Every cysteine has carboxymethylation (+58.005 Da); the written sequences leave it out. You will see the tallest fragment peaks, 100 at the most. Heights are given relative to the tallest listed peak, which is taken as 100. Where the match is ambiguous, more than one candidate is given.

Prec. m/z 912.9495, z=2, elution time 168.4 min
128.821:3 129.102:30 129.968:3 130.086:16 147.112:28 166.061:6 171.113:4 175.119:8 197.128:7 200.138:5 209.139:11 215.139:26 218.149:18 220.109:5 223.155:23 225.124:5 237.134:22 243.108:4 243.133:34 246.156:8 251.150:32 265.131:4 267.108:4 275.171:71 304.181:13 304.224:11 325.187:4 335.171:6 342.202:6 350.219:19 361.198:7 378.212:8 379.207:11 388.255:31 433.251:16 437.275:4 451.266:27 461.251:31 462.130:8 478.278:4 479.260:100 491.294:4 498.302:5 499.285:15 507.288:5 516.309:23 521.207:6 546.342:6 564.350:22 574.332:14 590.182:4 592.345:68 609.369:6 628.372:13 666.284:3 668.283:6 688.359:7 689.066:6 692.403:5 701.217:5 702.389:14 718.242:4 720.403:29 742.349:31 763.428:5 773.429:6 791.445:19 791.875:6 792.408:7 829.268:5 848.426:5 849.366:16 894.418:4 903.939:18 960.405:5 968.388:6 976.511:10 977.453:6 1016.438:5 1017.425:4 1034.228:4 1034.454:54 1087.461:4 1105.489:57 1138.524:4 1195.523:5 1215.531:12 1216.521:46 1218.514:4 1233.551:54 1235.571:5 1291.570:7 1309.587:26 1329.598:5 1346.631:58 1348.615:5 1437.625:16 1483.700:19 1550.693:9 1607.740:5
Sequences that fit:
- EIVHIQAGQCGN[Deamidated]QIGAK: tentative
- EIVHLQAGQCGN[Deamidated]QIGAK: tentative
Annotated peaks for the leading candidate:
* 129.102 = y1-H2O
* 130.086 = y1-NH3
* 147.112 = y1
* 171.113 = int IG
* 200.138 = y2-H2O
* 209.139 = int VH-CO
* 215.139 = a2
* 218.149 = y2
* 223.155 = int HI-CO
* 225.124 = b2-H2O
* 237.134 = int VH
* 243.133 = b2
* 251.150 = int HI
* 275.171 = y3
* 342.202 = b3
* 350.219 = int IVH
* 379.207 = int HIQ
* 388.255 = y4
* 451.266 = a4
* 461.251 = b4-H2O
* 462.130 = int QCGN[Deamidated]
* 478.278 = int VHIQ
* 479.260 = b4
* 499.285 = y5-NH3
* 516.309 = y5
* 564.350 = a5
* 574.332 = b5-H2O
* 592.345 = b5
* 688.359 = y7
* 692.403 = a6
* 702.389 = b6-H2O
* 720.403 = b6
* 742.349 = y14 2+
* 773.429 = b7-H2O
* 791.445 = b7
* 791.875 = y15 2+
* 848.426 = y16 2+
* 849.366 = y8
* 903.939 = precursor-H2O 2+
* 960.405 = y9-NH3
* 976.511 = b9
* 1017.425 = y10-NH3
* 1034.454 = y10
* 1105.489 = y11
* 1216.521 = y12-NH3
* 1233.551 = y12
* 1291.570 = b12-H2O
* 1309.587 = b12
* 1329.598 = y13-NH3
* 1346.631 = y13
* 1437.625 = b13
* 1483.700 = y14
* 1607.740 = b15

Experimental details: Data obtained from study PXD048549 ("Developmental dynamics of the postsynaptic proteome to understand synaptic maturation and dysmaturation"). Species in the dataset: Callithrix jacchus and Mus musculus. Sample details: health: normal; time: adult; extract: postsynaptic density fraction. Peptides were produced with trypsin as the protease. Fragment spectra were generated by HCD and measured on Q Exactive HF-X.